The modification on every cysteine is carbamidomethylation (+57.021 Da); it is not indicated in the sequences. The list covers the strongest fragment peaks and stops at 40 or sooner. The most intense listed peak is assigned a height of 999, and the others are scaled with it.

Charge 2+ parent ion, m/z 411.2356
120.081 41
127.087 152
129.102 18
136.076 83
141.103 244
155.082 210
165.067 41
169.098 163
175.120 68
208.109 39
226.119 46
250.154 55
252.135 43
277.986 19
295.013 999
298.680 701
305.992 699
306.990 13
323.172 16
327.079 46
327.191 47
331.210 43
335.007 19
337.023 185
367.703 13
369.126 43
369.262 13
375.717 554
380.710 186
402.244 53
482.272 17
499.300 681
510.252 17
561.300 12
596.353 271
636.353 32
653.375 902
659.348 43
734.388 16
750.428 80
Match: APGPPAGVR
Est. probability: 99%
Precursor error: +1.4 ppm | Protein's organism: Homo sapiens | Observed mass: 820.457 Da
Peak annotations:
127.087 → int PG-CO
141.103 → a2
155.082 → int PG
169.098 → b2
175.120 → y1
208.109 → b3-H2O
226.119 → b3
250.154 → y5++
252.135 → int PGP
298.680 → y6++
323.172 → b4
327.191 → y7++
331.210 → y3
375.717 → y8++
402.244 → y4
482.272 → y5-NH3
499.300 → y5
596.353 → y6
636.353 → y7-NH3
653.375 → y7
750.428 → y8

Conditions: The sample was prepared from Homo sapiens. Ion dissociation was performed by HCD.